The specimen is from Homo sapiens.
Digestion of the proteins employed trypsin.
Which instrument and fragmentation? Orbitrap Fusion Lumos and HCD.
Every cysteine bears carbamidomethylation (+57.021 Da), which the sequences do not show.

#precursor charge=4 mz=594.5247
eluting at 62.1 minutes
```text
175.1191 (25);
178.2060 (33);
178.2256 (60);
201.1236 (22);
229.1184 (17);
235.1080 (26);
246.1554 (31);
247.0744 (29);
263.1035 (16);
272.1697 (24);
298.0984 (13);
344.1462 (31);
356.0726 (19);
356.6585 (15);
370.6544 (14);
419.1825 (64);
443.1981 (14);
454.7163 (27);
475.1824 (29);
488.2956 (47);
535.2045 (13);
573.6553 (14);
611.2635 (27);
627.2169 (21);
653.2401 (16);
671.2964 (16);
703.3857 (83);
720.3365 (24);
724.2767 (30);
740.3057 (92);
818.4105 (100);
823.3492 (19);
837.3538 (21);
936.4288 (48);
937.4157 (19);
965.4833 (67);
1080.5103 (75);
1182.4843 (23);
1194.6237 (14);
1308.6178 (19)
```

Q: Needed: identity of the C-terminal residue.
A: Arginine, written R.

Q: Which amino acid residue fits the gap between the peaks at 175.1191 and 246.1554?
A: The gap equals 71.0363 and corresponds to alanine (A), which has a residue mass of 71.0371.

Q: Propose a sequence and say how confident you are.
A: IACHEEPVMDLDFDSQK(gg)AR (99%)

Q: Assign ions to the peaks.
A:
* 175.1191 = y1
* 201.1236 = int(DL-CO)
* 229.1184 = int(DL)
* 235.1080 = int(DF-CO)
* 246.1554 = y2
* 247.0744 = int(MD)
* 263.1035 = int(DF)
* 298.0984 = int(CH)
* 344.1462 = int(DLD)
* 370.6544 = b6^2
* 419.1825 = b7^2
* 443.1981 = int(PVMD)
* 488.2956 = y3
* 611.2635 = b5
* 703.3857 = y5
* 720.3365 = y11^2
* 740.3057 = b6
* 818.4105 = y6
* 837.3538 = b7
* 936.4288 = b8
* 965.4833 = y7
* 1080.5103 = y8
* 1182.4843 = b10
* 1308.6178 = y10